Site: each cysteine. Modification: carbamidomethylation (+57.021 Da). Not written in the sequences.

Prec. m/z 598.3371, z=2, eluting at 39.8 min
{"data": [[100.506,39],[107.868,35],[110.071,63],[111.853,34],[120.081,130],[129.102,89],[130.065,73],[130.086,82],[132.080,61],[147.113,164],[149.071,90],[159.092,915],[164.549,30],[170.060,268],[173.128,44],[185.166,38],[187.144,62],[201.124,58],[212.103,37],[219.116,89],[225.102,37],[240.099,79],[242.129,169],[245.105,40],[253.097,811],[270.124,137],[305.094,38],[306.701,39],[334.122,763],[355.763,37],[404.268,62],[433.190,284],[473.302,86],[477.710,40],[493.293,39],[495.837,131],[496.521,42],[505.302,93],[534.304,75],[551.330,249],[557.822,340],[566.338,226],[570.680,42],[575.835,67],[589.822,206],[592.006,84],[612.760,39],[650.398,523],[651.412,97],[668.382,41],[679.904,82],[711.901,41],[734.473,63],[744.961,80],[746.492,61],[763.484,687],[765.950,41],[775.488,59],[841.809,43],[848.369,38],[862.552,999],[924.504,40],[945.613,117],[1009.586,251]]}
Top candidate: WM[+15.9949]VIVFTRK, 0.99
Molecular formula: C57H90N14O12S
Theoretical neutral mass: 1194.6583 Da
Mass error: +1.1 ppm
Cleavages seen: 6 of 8
Source protein: GTPase IMAP family member 1 (GIMAP1, Q8WWP7)
Position in protein: 146-154
Measured neutral mass: 1194.660 Da
Fragment annotation: y7+ = 862.552, immonium W = 159.092, b2+ = 334.122, y6+ = 763.484, y5+ = 650.398, b3+ = 433.190, y8+ = 1009.586, y4+ = 551.330, prec-CH4SO++ = 566.338, prec-NH3++ = 589.822, y1+ = 147.113, b2-CH4SO+ = 270.124, immonium F = 120.081, y8++ = 505.302, y1-H2O+ = 129.102, y8-CH4SO++ = 473.302, y1-NH3+ = 130.086, y4-NH3+ = 534.304

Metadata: Sample from Homo sapiens. enzyme=trypsin. Note that fragmentation was by HCD.